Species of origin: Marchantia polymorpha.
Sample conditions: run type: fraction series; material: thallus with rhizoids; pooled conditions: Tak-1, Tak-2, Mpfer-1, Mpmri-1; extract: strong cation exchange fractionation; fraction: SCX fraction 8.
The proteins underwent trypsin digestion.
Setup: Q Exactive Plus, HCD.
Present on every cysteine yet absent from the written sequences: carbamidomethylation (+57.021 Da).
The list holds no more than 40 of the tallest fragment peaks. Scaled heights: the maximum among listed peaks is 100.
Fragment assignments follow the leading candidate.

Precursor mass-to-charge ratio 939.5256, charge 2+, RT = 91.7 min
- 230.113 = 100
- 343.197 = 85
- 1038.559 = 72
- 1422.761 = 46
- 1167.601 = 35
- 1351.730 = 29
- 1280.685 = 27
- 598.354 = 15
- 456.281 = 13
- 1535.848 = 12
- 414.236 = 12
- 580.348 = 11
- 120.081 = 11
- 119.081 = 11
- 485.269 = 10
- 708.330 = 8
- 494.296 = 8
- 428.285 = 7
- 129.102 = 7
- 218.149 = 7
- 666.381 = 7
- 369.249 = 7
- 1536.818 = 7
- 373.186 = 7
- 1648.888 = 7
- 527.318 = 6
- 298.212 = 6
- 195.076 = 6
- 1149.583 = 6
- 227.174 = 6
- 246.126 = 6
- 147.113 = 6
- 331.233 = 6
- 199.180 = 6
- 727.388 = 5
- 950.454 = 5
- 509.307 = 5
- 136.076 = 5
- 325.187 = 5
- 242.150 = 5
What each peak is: {"y(1) +K": 147.113, "y(2) +A": 218.149, "y(3) +L": 331.233, "y(4) +Y": 494.296, "y(6) +TA": 666.381, "y(9) +PFQ": 1038.559, "y(10) +E": 1167.601, "y(11) +L": 1280.685, "y(12) +A": 1351.730, "y(13) +A": 1422.761, "y(14) +I": 1535.848, "b(2) +TQ": 230.113, "b(3) +L": 343.197, "b(4) +I": 456.281, "b(5) +A": 527.318, "b(6) +A": 598.354, "y(1)-H2O": 129.102, "y(10)-H2O": 1149.583, "b(3)-H2O": 325.187, "b(5)-H2O": 509.307, "b(6)-H2O": 580.348, "a(4)": 428.285, "int LI-CO": 199.180, "int LI": 227.174, "int QL": 242.150, "int LIA": 298.212, "int LIAA": 369.249, "int PFQ": 373.186, "int PFQTAY": 708.330, "immonium F": 120.081, "immonium Y": 136.076}
Sequences that fit:
- TQLIAALEPFQTAYLAK, 99%
Modified residues: none; Theoretical neutral mass: 1877.0299 Da; Intensity explained: 89%; Protein match: Conserved oligomeric Golgi complex subunit 5 (AXG93_2145s1930, A0A176VZR9); Residues: 459-475; Organism: Marchantia polymorpha; Residues whose order the peaks leave open: T1-Q2, P9-Q11, T12-A13